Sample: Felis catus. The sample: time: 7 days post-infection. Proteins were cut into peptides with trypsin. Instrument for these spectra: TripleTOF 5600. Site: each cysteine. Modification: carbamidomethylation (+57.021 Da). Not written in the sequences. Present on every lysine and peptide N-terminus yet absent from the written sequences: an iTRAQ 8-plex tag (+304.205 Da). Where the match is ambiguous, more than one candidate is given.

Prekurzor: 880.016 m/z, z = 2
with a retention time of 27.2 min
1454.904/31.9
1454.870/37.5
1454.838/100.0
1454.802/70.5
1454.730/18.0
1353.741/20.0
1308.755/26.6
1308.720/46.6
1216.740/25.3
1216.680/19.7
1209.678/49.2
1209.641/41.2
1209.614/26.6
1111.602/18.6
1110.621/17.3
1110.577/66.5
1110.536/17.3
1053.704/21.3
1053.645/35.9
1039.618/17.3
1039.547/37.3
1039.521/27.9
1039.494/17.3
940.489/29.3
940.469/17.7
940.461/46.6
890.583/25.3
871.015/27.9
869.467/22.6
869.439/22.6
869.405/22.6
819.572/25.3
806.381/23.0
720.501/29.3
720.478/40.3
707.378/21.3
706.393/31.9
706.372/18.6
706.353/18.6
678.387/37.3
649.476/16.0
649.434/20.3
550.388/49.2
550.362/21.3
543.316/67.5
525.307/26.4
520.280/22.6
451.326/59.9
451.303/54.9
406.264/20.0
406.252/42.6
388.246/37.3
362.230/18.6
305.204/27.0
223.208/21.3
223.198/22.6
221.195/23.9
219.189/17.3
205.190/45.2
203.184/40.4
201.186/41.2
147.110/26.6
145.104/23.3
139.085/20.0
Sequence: THYYAVAVVK, probability 99%
Elemental formula: C69[13C]14H131N19[15N]2O20 | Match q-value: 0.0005 | Observed mass: 1758.017 Da
Interpreted peaks: b1+ (406.26) | y1+ (451.33) | b6++ (520.28) | b2-H2O+ (525.31) | b2+ (543.32) | y2+ (550.39) | a3+ (678.39) | b3+ (706.37) | y4+ (720.50) | y5+ (819.57) | b4+ (869.44) | parent-H2O++ (871.02) | y6+ (890.58) | b5+ (940.49) | b6+ (1039.55) | y7+ (1053.65) | b7+ (1110.58) | b8+ (1209.64) | y8+ (1216.74) | b9+ (1308.72)